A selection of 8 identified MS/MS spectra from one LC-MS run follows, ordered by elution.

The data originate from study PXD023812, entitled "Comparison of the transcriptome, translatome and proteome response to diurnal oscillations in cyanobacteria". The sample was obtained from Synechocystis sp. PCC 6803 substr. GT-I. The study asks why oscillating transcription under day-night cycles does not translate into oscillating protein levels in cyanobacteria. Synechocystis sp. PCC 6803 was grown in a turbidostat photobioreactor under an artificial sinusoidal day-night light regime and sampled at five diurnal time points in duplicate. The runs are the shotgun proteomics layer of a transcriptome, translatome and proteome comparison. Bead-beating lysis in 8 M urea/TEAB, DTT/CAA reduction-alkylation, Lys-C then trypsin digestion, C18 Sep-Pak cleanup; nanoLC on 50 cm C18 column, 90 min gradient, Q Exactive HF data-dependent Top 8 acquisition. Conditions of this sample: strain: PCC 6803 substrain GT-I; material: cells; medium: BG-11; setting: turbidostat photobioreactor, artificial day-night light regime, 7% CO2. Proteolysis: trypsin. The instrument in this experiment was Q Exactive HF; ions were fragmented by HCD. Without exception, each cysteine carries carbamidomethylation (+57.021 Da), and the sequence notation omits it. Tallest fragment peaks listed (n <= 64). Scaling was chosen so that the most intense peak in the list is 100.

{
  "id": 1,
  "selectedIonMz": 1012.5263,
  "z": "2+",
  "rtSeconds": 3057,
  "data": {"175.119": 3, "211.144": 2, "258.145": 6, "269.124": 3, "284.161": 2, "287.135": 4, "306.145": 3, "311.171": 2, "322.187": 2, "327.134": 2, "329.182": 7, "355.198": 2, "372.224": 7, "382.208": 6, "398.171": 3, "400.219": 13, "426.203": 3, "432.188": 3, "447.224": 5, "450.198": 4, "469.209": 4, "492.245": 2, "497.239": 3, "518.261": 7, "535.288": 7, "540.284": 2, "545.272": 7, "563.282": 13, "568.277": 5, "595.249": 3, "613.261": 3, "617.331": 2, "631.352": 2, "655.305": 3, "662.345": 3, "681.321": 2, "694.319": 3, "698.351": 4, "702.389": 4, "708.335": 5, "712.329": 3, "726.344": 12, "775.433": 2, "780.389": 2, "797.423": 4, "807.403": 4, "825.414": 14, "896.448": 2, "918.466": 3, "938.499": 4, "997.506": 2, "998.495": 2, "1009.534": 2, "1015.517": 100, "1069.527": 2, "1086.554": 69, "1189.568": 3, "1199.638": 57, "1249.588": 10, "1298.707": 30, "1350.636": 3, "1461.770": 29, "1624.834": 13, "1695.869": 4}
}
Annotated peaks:
175.119,y1 +R
631.352,y6
702.389,y7 +A
918.466,y9 +SE
1015.517,y10 +P
1086.554,y11 +A
1199.638,y12 +I
1298.707,y13 +V
1461.770,y14 +Y
1624.834,y15 +Y
1695.869,y16 +A
258.145,b3 +SGI
329.182,b4 +A
400.219,b5 +A
563.282,b6 +Y
726.344,b7 +Y
825.414,b8 +V
938.499,b9 +I
1009.534,b10 +A
997.506,y10-H2O
998.495,y10-NH3
1069.527,y11-NH3
311.171,b4-H2O
382.208,b5-H2O
545.272,b6-H2O
708.335,b7-H2O
807.403,b8-H2O
372.224,a5
535.288,a6
698.351,a7
797.423,a8
306.145,internal AAY
327.134,internal YY
398.171,internal AYY
426.203,internal YYV
469.209,internal AAYY
497.239,internal AYYV
Likeliest peptide: SGIAAYYVIAPSEASANLAR - near certain, 99%
Modified residues: none
Formula: C90H142N24O29
Monoisotopic mass: 2023.0375 Da
Mass error: +0.3 ppm

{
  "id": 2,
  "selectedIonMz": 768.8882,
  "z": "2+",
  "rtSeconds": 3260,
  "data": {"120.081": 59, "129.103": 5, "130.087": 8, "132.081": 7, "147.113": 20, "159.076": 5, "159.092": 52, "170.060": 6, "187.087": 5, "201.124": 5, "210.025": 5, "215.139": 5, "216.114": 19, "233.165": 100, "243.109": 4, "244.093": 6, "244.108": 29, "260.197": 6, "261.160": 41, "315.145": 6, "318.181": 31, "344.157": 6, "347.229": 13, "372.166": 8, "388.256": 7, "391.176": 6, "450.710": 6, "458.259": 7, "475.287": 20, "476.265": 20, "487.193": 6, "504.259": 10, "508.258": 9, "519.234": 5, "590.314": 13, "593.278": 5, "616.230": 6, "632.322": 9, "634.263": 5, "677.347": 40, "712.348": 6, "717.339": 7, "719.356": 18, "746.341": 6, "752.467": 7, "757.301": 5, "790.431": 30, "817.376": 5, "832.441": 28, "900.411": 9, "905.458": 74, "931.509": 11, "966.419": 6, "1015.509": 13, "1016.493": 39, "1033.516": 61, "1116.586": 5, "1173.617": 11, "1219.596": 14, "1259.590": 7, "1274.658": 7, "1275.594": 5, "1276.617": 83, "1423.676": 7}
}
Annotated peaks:
147.113,y1 +K
260.197,y2 +I
347.229,y3 +S
475.287,y4 +Q
590.314,y5 +D
677.347,y6 +S
790.431,y7 +L
905.458,y8 +D
1033.516,y9 +Q
1219.596,y10 +W
1276.617,y11 +G
1423.676,y12 +F
712.348,y12++
261.160,b2 +LF
318.181,b3 +G
504.259,b4 +W
632.322,b5 +Q
129.103,y1-H2O
130.087,y1-NH3
458.259,y4-NH3
1015.509,y9-H2O
1016.493,y9-NH3
508.258,y9-H2O++
233.165,a2
476.265,a4
201.124,internal LS
216.114,internal GW-CO
244.093,internal QD
244.108,internal GW
315.145,internal WQ
372.166,internal GWQ
391.176,internal FGW
487.193,internal GWQD
519.234,internal FGWQ
120.081,imm(F)
159.092,imm(W)
Likeliest peptide: LFGWQDLSDQSIK - near certain, 99%
Modified residues: none
Formula: C70H105N17O22
Monoisotopic mass: 1535.7620 Da
Mass error: -0.1 ppm

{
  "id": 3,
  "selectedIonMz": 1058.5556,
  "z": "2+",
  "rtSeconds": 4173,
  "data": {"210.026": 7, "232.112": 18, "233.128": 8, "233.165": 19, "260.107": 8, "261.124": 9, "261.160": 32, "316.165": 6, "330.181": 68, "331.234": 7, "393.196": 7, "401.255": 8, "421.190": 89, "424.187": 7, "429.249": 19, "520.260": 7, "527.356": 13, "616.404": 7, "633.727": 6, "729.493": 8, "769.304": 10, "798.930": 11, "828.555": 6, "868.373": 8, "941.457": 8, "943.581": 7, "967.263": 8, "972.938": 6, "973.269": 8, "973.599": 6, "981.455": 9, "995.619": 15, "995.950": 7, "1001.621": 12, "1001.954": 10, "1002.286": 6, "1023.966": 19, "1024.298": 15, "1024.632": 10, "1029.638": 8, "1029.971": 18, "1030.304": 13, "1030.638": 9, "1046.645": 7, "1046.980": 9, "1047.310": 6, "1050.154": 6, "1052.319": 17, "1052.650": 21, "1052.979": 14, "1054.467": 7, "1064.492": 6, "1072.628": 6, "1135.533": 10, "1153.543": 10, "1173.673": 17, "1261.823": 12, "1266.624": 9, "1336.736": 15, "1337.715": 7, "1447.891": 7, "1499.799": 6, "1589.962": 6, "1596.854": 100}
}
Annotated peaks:
331.234,y3 +AIK
616.404,y6 +TAI
729.493,y7 +L
828.555,y8 +V
943.581,y9 +D
1072.628,y10 +E
1173.673,y11 +T
1336.736,y12 +Y
1499.799,y13 +Y
1596.854,y14 +P
798.930,y14++
261.160,b2 +IF
421.190,b3 +C
520.260,b4 +V
233.165,a2
393.196,a3
424.187,internal PYY
769.304,internal PYYTED
Likeliest peptide: IFCVPYYTEDVLTAIAIK - near certain, 99%
Modified residues: only the fixed ones
Formula: C100H154N20O28S
Monoisotopic mass: 2115.0962 Da
Mass error: +0.2 ppm
Likely also present: VDAQIAAGEPIGLLAGIPIGIK [z=2] - y5 527.356, y13 1261.823, y15 1447.891, y17 1589.962

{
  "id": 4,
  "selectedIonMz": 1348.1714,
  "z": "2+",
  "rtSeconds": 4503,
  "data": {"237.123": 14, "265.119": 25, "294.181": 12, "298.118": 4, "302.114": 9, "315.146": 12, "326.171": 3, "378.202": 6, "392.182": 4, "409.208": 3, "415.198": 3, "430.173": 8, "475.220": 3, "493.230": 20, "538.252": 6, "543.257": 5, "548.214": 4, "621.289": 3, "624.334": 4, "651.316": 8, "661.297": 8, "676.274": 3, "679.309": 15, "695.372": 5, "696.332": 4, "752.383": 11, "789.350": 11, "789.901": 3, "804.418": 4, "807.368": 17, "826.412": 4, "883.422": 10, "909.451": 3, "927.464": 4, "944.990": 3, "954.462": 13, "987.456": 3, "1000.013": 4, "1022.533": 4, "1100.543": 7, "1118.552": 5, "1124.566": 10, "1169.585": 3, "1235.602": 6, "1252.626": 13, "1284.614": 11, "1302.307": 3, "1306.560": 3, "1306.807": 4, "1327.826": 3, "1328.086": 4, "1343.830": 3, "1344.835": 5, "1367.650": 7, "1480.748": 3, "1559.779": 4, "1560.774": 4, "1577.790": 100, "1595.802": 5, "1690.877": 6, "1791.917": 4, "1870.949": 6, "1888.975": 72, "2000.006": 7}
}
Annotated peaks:
294.181,y2 +FK
409.208,y3 +D
538.252,y4 +E
752.383,y6 +TI
883.422,y7 +M
954.462,y8 +A
1124.566,y10 +GL
1252.626,y11 +Q
1367.650,y12 +D
1480.748,y13 +L
1577.790,y14 +P
1690.877,y15 +I
1791.917,y16 +T
1888.975,y17 +P
944.990,y17++
265.119,b2 +TY
378.202,b3 +L
493.230,b4 +D
679.309,b5 +W
807.368,b6 +Q
1118.552,b9 +PTI
392.182,y3-NH3
1235.602,y11-NH3
1559.779,y14-H2O
1560.774,y14-NH3
1870.949,y17-H2O
2000.006,y18-NH3
1000.013,y18-H2O++
475.220,b4-H2O
661.297,b5-H2O
789.350,b6-H2O
987.456,b8-H2O
1100.543,b9-H2O
237.123,a2
651.316,a5
302.114,internal DW
315.146,internal WQ
326.171,internal PLD
415.198,internal LDW
430.173,internal DWQ
543.257,internal LDWQ
624.334,internal PLDQGL
Likeliest peptide: TYLDWQPTIPLDQGLAMTIEDFK - near certain, 99%
Modified residues: none
Formula: C124H187N27O38S
Monoisotopic mass: 2694.3251 Da
Mass error: +1.2 ppm

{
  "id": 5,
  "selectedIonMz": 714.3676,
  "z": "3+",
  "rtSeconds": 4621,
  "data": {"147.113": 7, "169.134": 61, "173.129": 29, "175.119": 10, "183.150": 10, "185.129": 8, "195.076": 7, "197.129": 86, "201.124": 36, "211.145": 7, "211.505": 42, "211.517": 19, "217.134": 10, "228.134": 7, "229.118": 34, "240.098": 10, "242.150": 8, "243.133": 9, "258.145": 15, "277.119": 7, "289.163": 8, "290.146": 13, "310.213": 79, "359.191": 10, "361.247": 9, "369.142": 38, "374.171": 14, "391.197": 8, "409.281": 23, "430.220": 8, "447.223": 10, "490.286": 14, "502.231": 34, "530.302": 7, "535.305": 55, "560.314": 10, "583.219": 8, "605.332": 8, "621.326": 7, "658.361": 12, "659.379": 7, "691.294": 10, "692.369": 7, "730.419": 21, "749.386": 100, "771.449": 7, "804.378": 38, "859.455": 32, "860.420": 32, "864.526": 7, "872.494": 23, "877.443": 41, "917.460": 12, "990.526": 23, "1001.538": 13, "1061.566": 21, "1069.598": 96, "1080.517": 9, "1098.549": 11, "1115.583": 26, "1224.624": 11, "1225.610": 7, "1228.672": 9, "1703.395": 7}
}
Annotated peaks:
147.113,y1 +K
361.247,y3 +TL
490.286,y4 +E
621.326,y5 +M
692.369,y6 +A
749.386,y7 +G
877.443,y8 +Q
990.526,y9 +L
1061.566,y10 +A
1224.624,y11 +Y
229.118,b2 +ID
804.378,b7
917.460,b8 +L
1080.517,b9 +Y
860.420,y8-NH3
430.220,y8-H2O++
201.124,a2
447.223,internal IEGF
Likeliest peptide: IDIEGFELYALQGAMETLK - near certain, 99%
Modified residues: none
Formula: C97H153N21O31S
Monoisotopic mass: 2140.0762 Da
Mass error: +2.2 ppm

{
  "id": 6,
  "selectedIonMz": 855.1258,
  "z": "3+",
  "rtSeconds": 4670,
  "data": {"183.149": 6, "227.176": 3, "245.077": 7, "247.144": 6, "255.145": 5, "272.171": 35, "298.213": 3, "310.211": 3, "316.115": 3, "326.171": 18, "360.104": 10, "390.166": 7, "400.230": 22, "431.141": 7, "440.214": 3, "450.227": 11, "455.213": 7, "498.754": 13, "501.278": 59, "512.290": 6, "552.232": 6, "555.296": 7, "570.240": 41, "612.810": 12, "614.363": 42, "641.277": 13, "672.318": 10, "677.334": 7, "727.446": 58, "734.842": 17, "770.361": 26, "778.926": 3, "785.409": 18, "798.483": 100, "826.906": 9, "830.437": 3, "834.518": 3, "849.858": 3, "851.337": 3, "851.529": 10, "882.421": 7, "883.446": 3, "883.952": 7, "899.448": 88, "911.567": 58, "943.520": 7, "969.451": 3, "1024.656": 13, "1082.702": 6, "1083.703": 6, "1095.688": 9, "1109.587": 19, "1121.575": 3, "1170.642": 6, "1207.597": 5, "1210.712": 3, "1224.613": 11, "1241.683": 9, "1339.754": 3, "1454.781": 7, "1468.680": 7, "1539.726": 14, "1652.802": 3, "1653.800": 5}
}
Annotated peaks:
272.171,y2 +PR
400.230,y3 +Q
501.278,y4 +T
614.363,y5 +L
727.446,y6 +I
798.483,y7 +A
911.567,y8 +I
1024.656,y9 +L
1095.688,y10 +A
1210.712,y11 +D
1339.754,y12 +E
1454.781,y13 +D
310.211,b3 +IPV
512.290,b5 +MA
672.318,b6 +C
785.409,b7 +L
899.448,b8 +N
1109.587,b10 +PL
1224.613,b11 +D
1468.680,b13 +ED
1539.726,b14 +A
1652.802,b15 +L
255.145,y2-NH3
882.421,b8-NH3
183.149,a2
227.176,internal LI
245.077,internal DE
298.213,internal ALI
316.115,internal EDA
326.171,internal PLD
360.104,internal DED
431.141,internal DEDA
440.214,internal NPLD
455.213,internal PLDE
570.240,internal PLDED
641.277,internal PLDEDA
1653.800,b15 iso1
Likeliest peptide: IPVMACLNPLDEDALIAILTQPR - very likely, 85%; PIVMACLNPLDEDALIAILTQPR - long shot, 15%
Modified residues: only the fixed ones
Formula: C113H191N29O34S2
Monoisotopic mass: 2562.3550 Da
Mass error: +0.2 ppm

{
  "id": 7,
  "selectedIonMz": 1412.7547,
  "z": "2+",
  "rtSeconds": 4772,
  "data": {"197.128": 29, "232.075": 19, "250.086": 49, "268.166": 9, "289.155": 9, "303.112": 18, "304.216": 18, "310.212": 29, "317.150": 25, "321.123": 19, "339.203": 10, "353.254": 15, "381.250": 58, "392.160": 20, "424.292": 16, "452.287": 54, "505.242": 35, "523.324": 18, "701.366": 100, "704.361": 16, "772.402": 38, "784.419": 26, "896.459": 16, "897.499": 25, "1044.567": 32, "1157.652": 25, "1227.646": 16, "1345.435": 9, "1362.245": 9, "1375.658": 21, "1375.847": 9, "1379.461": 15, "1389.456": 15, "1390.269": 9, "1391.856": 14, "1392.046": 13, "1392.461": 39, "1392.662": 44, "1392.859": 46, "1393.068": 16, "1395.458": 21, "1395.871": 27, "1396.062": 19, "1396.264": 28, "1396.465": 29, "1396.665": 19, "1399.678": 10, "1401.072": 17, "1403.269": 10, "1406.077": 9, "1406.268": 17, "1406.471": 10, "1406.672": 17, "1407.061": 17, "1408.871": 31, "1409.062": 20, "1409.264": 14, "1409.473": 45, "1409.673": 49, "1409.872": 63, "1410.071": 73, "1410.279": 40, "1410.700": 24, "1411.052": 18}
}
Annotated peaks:
250.086,y2 +CA
321.123,y3 +A
392.160,y4 +A
505.242,y5 +L
701.366,y7 +PV
772.402,y8 +A
784.419,b8
897.499,b9 +L
1044.567,b10 +F
1157.652,b11 +L
232.075,y2-H2O
303.112,y3-H2O
268.166,internal APV
310.212,internal PVL
381.250,internal IAPV
452.287,internal PVLAA
Likeliest peptide: VLQSGDLALFLGAGNLNQQIAPVLAACA - very likely, 90%
Modified residues: only the fixed ones
Formula: C125H206N34O38S
Monoisotopic mass: 2823.4953 Da
Mass error: -0.2 ppm

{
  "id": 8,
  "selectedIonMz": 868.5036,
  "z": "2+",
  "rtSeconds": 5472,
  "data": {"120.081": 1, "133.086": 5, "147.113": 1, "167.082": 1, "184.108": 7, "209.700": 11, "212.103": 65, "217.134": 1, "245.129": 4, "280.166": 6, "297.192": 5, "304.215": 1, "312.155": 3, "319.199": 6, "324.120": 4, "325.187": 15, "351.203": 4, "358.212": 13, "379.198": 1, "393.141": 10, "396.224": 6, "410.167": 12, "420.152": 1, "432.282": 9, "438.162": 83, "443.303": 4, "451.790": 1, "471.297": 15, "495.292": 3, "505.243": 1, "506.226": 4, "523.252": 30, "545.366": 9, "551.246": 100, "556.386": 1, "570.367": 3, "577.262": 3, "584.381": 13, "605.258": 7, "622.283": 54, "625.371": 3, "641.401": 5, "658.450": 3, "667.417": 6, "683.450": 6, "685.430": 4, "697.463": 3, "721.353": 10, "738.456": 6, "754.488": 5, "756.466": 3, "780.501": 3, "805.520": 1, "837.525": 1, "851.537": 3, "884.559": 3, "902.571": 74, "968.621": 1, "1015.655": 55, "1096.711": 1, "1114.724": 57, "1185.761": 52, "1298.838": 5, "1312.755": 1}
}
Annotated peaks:
147.113,y1 +K
319.199,y3 +TA
432.282,y4 +L
545.366,y5 +L
658.450,y6 +I
805.520,y7 +F
902.571,y8 +P
451.790,y8++
1015.655,y9 +I
1114.724,y10 +V
1185.761,y11 +A
1298.838,y12 +L
324.120,b3 +(pyro)-QDP
438.162,b4 +N
551.246,b5 +L
622.283,b6 +A
721.353,b7 +V
884.559,y8-H2O
1096.711,y10-H2O
584.381,y11-H2O++
420.152,b4-H2O
605.258,b6-NH3
410.167,a4
523.252,a5
184.108,internal PN-CO
212.103,internal PN
217.134,internal PF-CO
245.129,internal PF
325.187,internal PNL
358.212,internal IPF
396.224,internal PNLA
471.297,internal IPFI
495.292,internal PNLAV
685.430,internal PFILLT
120.081,imm(F)
Likeliest peptide: (pyro)-QDPNLAVIPFILLTAK - near certain, 99%
Modified residues: cyclisation to pyroglutamate on the N-terminus
Formula: C83H134N18O22
Monoisotopic mass: 1734.9920 Da
Mass error: +0.4 ppm